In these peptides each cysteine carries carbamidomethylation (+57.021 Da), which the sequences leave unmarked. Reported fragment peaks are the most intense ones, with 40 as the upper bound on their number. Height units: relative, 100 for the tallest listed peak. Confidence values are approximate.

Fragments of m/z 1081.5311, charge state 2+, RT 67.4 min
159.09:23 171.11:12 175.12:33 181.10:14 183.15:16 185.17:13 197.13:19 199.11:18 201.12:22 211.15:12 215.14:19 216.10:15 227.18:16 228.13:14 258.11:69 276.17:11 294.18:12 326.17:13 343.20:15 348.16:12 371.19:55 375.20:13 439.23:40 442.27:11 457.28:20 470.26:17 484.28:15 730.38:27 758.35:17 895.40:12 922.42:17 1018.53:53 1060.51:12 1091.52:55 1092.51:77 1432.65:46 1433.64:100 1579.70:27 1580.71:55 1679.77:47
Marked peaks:
y1 +R 175.12
y2 +T 276.17
y3 +Y 439.23
y6 +GFD 758.35
y9 +GIY 1091.52
y12 +PED 1432.65
y13 +F 1579.70
b3 +GAE 258.11
b4 +I 371.19
b5 +I 484.28
a4 343.20
Rank 1: GAEIIVFPEDGIYGFDYTR (confidence 99%)
Elemental formula: C101H144N22O31
Calculated mass: 2161.0368 Da
Matched intensity: 35%
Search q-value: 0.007

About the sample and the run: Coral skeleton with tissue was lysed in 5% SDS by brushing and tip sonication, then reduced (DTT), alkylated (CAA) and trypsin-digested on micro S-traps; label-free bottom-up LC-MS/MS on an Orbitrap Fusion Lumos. Conditions of this sample: organism: Meandrina meandrites; material: coral nubbin (tissue with skeleton). Digestion: trypsin. Measurements were performed with Orbitrap Fusion Lumos as the instrument.